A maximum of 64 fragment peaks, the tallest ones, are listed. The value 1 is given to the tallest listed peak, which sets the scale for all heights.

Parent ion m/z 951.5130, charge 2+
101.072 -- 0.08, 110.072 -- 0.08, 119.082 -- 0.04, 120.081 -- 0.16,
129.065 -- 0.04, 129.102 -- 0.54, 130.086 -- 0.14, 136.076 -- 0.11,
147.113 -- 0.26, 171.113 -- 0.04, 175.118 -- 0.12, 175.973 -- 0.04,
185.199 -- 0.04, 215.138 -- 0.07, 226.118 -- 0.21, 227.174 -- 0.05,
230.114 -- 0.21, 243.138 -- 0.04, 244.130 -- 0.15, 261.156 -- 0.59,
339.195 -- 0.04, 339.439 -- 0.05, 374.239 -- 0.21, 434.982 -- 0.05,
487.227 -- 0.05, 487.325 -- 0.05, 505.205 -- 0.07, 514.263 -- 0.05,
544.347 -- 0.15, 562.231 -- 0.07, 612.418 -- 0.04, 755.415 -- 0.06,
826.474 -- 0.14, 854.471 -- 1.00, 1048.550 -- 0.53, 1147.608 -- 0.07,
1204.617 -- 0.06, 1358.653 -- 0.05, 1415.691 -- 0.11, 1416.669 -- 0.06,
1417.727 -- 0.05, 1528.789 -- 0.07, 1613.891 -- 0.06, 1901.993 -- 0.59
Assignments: y1 = 147.113, y2 = 261.156, y3 = 374.239, y4 = 487.325, y5 = 544.347, y9 = 1048.550, y10 = 1147.608, b2 = 243.138, b4 = 514.263, b6 = 755.415, b7 = 854.471, b11 = 1358.653, b12 = 1415.691, b13 = 1528.789, y1-H2O = 129.102, y1-NH3 = 130.086, y2-NH3 = 244.130, a2 = 215.138, a7 = 826.474, GL internal = 171.113, LL internal = 227.174, PFMEG internal = 562.231, imm. Q = 101.072, imm. F = 120.081
Putative peptide: ELRDQLVPFMEGLLNK - very high, 99%
Molecular formula: C85H140N22O25S
Calculated monoisotopic mass: 1901.0081 Da
Bonds covered: 9 of 15
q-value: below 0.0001
Order taken from the database: E1-L2, R3-D4, Q5-L6, P8-E11

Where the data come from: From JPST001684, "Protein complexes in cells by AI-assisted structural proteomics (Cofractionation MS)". The sample was prepared from Bacillus subtilis subsp. subtilis str. 168. Conditions of this sample: strain: 168. Proteins were cut into peptides with trypsin. Instrument = Q Exactive.